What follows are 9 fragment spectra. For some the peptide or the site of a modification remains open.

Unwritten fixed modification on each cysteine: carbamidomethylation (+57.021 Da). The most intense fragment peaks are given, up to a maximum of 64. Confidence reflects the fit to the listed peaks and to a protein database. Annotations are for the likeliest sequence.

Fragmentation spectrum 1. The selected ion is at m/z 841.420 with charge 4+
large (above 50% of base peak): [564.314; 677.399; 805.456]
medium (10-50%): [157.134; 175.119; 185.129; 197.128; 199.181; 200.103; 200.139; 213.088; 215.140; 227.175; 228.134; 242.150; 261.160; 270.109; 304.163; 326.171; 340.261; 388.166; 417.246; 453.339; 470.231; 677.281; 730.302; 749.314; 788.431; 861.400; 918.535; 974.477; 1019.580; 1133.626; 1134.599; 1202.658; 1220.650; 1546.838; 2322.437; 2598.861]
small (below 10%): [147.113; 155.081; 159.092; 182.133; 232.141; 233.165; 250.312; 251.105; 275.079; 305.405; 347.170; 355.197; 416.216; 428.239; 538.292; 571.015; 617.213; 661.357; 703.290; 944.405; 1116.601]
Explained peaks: 175.12 = y1, 304.16 = y2, 417.25 = y3, 564.31 = y4, 677.40 = y5, 805.46 = y6, 918.54 = y7, 1019.58 = y8, 1133.63 = y9, 1220.65 = y10, 185.13 = b2, 861.40 = b8, 974.48 = b9, 788.43 = y6-17, 1116.60 = y9-17, 1202.66 = y10-18, 730.30 = b7-18, 157.13 = a2, 155.08 = internal GP, 197.13 = internal TL-18, 199.18 = internal II-28, 200.14 = internal NL-28, 213.09 = internal PD, 215.14 = internal TL, 227.18 = internal II, 228.13 = internal NL, 233.17 = internal IF-28, 242.15 = internal QI, 261.16 = internal IF, 270.11 = internal GPD, 275.08 = internal CN, 326.17 = internal PDL, 388.17 = internal ICN, 416.22 = internal LSNT
Likeliest peptide: AISCMGQIICNLGDNLGPDLSNTLQIFLER (prob. 0.90)
Modified residues: only the fixed ones | Formula: C143H236N40O47S3 | Bonds covered: 13 of 29

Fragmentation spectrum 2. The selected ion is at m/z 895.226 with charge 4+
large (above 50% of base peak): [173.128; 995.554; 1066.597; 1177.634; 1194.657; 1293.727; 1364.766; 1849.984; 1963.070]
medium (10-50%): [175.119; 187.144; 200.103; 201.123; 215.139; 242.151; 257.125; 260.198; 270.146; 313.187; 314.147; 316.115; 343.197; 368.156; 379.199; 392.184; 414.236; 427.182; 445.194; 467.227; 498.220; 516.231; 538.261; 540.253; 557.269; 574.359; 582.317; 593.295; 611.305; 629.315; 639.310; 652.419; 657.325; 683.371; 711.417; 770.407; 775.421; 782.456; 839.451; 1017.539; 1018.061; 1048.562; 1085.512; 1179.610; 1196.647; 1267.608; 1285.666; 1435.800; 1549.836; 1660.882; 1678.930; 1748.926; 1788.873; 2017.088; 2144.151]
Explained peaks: 260.20 = y2, 187.14 = y3(2+), 574.36 = y5, 711.42 = y6, 782.46 = y7, 995.55 = y9, 1066.60 = y10, 1194.66 = y11, 1293.73 = y12, 1364.77 = y13, 1435.80 = y14, 1549.84 = y15, 775.42 = y15(2+), 839.45 = y16(2+), 1748.93 = y17, 1849.98 = y18, 1963.07 = y19, 1017.54 = y20(2+), 201.12 = b2, 445.19 = b4, 516.23 = b5, 629.32 = b6, 1177.63 = y11-17, 1660.88 = y16-17, 2017.09 = y20-17, 2144.15 = y21-18, 427.18 = b4-18, 498.22 = b5-18, 611.31 = b6-18, 1085.51 = b11-18, 173.13 = a2, 200.10 = internal QA, 215.14 = internal TL, 242.15 = internal LQ, 257.13 = internal NAA, 313.19 = internal LQA, 314.15 = internal AQN, 316.12 = internal EDA, 343.20 = internal TLQ, 414.24 = internal TLQA
Likeliest peptide: SLEDALSQTASVTLQAITAQNAAVQAVNAHSNILK (prob. 0.99)
Modified residues: none | Formula: C152H257N45O54 | Bonds covered: 21 of 34

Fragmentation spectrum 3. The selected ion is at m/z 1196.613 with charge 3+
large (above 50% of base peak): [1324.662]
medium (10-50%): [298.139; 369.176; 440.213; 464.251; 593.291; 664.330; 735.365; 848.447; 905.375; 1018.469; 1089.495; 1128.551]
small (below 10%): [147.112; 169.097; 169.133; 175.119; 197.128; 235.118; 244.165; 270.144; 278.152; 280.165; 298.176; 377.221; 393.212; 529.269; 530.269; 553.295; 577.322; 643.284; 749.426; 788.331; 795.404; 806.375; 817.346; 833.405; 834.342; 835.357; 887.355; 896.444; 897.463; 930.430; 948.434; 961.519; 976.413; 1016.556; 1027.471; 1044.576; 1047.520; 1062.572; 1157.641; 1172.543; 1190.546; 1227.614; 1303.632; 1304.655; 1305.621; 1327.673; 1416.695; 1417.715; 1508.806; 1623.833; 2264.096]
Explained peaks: 147.11 = y1, 278.15 = y2, 377.22 = y3, 795.40 = y7, 896.44 = y8, 1128.55 = y10, 1227.61 = y11, 1324.66 = y12, 1508.81 = y14, 1623.83 = y15, 393.21 = b4, 464.25 = b5, 593.29 = b6, 664.33 = b7, 735.37 = b8, 848.45 = b9, 961.52 = b10, 1062.57 = b11, 280.17 = y5-18(2+), 440.21 = y8-17(2+), 1305.62 = y24-17(2+), 1044.58 = b11-18, 1157.64 = b12-18, 169.10 = internal PA, 169.13 = internal PV-28, 197.13 = internal PV, 235.12 = internal PH, 298.14 = internal PAE, 298.18 = internal PVT, 369.18 = internal PAEA, 553.30 = internal PAEAAI
Likeliest peptide: (-17.03)-QALPAEAAILTLAPHSSYFDAIPVTMTMSSIVMK (prob. 0.99)
Modified residues: cyclisation to pyroglutamate on the N-terminus | Formula: C162H259N37O48S3 | Bonds covered: 18 of 33

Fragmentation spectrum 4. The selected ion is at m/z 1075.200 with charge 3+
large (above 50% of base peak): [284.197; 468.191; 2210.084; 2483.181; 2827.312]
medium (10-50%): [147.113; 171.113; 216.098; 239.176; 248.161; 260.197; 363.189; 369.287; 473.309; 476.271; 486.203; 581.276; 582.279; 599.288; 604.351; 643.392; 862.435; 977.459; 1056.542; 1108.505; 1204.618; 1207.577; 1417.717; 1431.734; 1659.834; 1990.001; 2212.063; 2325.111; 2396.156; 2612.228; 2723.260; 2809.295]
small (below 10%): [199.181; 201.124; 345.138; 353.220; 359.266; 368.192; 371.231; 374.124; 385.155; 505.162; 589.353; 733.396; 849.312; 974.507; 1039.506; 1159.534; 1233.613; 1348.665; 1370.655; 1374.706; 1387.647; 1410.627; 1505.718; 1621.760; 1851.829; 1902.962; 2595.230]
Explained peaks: 147.11 = y1, 260.20 = y2, 359.27 = y3, 473.31 = y4, 604.35 = y5, 733.40 = y6, 862.44 = y7, 977.46 = y8, 1108.51 = y9, 1207.58 = y10, 1417.72 = y12, 1902.96 = y16, 1990.00 = y17, 2210.08 = y19, 2325.11 = y20, 2396.16 = y21, 2483.18 = y22, 2612.23 = y23, 1370.66 = y24(2+), 2827.31 = y25, 171.11 = b2, 284.20 = b3, 2723.26 = y24-17, 2809.30 = y25-18, 1659.83 = b16-18, 201.12 = internal LS, 216.10 = internal SQ, 345.14 = internal SQE, 371.23 = internal GLLS, 505.16 = internal MDEE
Likeliest peptide: LGLLSQESADGYSSLREPIVMDEEMNVLK (prob. 0.99)
Modified residues: none | Formula: C138H227N35O49S2 | Bonds covered: 22 of 28

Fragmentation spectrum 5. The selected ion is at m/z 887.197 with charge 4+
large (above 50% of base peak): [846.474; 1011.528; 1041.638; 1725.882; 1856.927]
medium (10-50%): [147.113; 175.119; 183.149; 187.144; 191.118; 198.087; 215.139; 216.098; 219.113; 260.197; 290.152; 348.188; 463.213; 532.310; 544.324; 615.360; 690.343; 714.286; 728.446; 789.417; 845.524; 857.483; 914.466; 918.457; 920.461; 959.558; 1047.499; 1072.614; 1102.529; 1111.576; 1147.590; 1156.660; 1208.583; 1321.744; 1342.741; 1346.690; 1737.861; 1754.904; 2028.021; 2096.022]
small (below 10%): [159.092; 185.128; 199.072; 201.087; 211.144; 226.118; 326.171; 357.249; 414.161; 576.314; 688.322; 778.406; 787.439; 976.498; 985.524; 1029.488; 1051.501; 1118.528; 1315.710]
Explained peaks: 175.12 = y1, 544.32 = y4, 615.36 = y5, 728.45 = y6, 857.48 = y7, 985.52 = y8
Likeliest peptide: GTPIPDSSSALGSGEFTGVKELDDISQEIAQLQR (prob. 0.60)

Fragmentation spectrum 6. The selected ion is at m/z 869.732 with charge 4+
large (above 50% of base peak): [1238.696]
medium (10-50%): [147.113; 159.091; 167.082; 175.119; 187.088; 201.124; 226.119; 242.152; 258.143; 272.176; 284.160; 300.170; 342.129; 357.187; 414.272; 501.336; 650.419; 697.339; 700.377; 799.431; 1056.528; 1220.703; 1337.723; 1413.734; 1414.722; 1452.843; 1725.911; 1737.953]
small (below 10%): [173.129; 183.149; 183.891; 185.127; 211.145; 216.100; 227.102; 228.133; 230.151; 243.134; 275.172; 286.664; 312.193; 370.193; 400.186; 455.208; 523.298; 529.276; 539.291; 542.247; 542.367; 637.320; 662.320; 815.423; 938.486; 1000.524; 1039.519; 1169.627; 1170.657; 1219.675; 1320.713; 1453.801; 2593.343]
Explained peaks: 147.11 = y1, 414.27 = y4, 542.37 = y5, 1238.70 = y11, 1452.84 = y13, 230.15 = b2, 700.38 = b6, 1169.63 = b10, 1220.70 = y11-18, 1039.52 = b9-17, 1337.72 = b24-18(2+), 284.16 = internal PSV, 312.19 = internal TLP, 342.13 = internal PED, 542.25 = internal PSVEE, 697.34 = internal PEDIEL
Likeliest peptide: TKDELLLNELPSVEELTVTLPEDIELKPLGK (prob. 0.90)
Modified residues: none | Formula: C156H263N35O53 | Bonds covered: 8 of 30

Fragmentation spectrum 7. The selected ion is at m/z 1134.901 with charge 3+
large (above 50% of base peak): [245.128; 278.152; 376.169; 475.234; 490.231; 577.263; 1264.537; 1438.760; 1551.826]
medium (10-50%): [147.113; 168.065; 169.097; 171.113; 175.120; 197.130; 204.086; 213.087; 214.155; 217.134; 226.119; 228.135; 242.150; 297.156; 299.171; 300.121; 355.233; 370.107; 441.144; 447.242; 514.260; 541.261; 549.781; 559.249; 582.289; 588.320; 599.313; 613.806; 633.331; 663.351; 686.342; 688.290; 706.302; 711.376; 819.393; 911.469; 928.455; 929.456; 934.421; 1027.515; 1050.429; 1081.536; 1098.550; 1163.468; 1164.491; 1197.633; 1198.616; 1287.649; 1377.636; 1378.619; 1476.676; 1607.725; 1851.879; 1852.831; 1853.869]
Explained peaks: 147.11 = y1, 278.15 = y2, 490.23 = y4, 577.26 = y5, 706.30 = y6, 819.39 = y7, 934.42 = y8, 1163.47 = y10, 1264.54 = y11, 1377.64 = y12, 1476.68 = y13, 1607.73 = y14, 1851.88 = y16, 599.31 = b5, 686.34 = b6, 928.46 = b8, 1027.52 = b9, 514.26 = b9(2+), 1098.55 = b10, 549.78 = b10(2+), 1197.63 = b11, 663.35 = b12(2+), 1438.76 = b13, 1551.83 = b14, 559.25 = y5-18, 688.29 = y6-18, 226.12 = b2-17, 582.29 = b5-17, 1081.54 = b10-17, 541.26 = b10-17(2+), 711.38 = b13-17(2+), 171.11 = internal VA, 213.09 = internal PD, 214.16 = internal QL-28, 217.13 = internal PF-28, 228.14 = internal QV, 242.15 = internal QL, 245.13 = internal PF, 299.17 = internal QVA, 300.12 = internal SPD, 355.23 = internal QLL, 376.17 = internal PFM, 475.23 = internal PFMV, 588.32 = internal PFMVI, 929.46 = b8 isotope
Likeliest peptide: KNDQLSNQVAVQLLPFMVITNDDIESPDMK (prob. 0.99)
Modified residues: none | Formula: C147H240N38O50S2 | Bonds covered: 21 of 29

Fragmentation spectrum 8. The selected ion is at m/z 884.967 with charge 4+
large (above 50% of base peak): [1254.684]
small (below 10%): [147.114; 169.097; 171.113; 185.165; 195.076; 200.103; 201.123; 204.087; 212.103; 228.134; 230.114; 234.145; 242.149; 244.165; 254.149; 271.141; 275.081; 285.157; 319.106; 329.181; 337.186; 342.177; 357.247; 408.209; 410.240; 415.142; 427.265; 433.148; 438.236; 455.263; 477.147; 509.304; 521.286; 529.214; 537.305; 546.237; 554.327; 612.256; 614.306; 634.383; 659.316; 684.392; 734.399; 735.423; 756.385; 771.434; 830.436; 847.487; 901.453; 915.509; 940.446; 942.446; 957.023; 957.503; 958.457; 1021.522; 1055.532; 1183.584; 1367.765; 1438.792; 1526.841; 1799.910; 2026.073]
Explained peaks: 147.11 = y1, 234.15 = y2, 408.21 = y4, 521.29 = y5, 634.38 = y6, 771.43 = y7, 1254.68 = y11, 1367.77 = y12, 684.39 = y12(2+), 1438.79 = y13, 1799.91 = y16, 2026.07 = y18, 171.11 = b2, 228.13 = b3, 342.18 = b4, 455.26 = b5, 554.33 = b6, 942.45 = b10, 1055.53 = b11, 1183.58 = b12, 438.24 = b5-17, 537.31 = b6-17, 427.27 = a5, 201.12 = internal VT, 212.10 = internal QT-18, 230.11 = internal QT, 242.15 = internal IQ, 271.14 = internal VGN, 275.08 = internal NC, 285.16 = internal GNI, 319.11 = internal CSA, 329.18 = internal TQV, 433.15 = internal NCSA, 734.40 = internal PCLLHL
Likeliest peptide: AVGNIVTGDDIQTQVILNCSALPCLLHLLSSSK (prob. 0.99)
Modified residues: only the fixed ones | Formula: C152H258N42O50S2 | Bonds covered: 19 of 32

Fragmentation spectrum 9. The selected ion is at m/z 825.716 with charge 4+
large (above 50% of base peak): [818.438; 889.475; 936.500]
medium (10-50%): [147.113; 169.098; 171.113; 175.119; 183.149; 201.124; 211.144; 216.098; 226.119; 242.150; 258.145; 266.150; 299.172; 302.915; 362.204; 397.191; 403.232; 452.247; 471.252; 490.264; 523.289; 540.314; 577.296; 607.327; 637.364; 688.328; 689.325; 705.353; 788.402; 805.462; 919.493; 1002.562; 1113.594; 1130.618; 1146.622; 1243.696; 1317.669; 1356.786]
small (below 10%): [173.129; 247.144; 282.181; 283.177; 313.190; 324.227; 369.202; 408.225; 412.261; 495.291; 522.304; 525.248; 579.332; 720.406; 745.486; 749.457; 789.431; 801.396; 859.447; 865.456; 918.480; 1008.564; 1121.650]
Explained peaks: 147.11 = y1, 362.20 = y3, 490.26 = y4, 577.30 = y5, 705.35 = y6, 818.44 = y7, 889.48 = y8, 1002.56 = y9, 1130.62 = y10, 1243.70 = y11, 1356.79 = y12, 299.17 = b3, 412.26 = b4, 540.31 = b6, 637.36 = b7, 805.46 = b9, 936.50 = b10, 258.15 = y2-17, 688.33 = y6-17, 1113.59 = y10-17, 452.25 = b5-17, 522.30 = b6-18, 523.29 = b6-17, 918.48 = b10-18, 169.10 = internal AP, 171.11 = internal GL, 173.13 = internal LS-28, 183.15 = internal PL-28, 201.12 = internal LS, 211.14 = internal PL, 216.10 = internal QS, 226.12 = internal GAP, 242.15 = internal LQ, 266.15 = internal APP, 282.18 = internal PAL, 313.19 = internal QLA, 324.23 = internal PLL, 397.19 = internal PPAM, 607.33 = internal PPAMPL
Likeliest peptide: QGLLGAPPAMPLLSGPALSTALLQLALQSQSQK (prob. 0.99)
Modified residues: none | Formula: C147H251N39O44S | Bonds covered: 17 of 32

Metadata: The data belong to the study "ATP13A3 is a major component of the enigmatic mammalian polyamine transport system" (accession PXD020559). Sample: Cricetulus griseus. The study asks why mutant Chinese hamster ovary cells (CHO-MG) take up less polyamine and resist the polyamine synthesis inhibitor MGBG. Label-free membrane proteomics compared four biological replicates each of wild-type CHO and CHO-MG cells, alongside genome sequencing and knockdown or complementation of ATP13A3. Protein cleavage by trypsin. Which instrument? Q Exactive HF. Processing: isotope clusters collapsed and converted to charge 1; other peaks left as measured.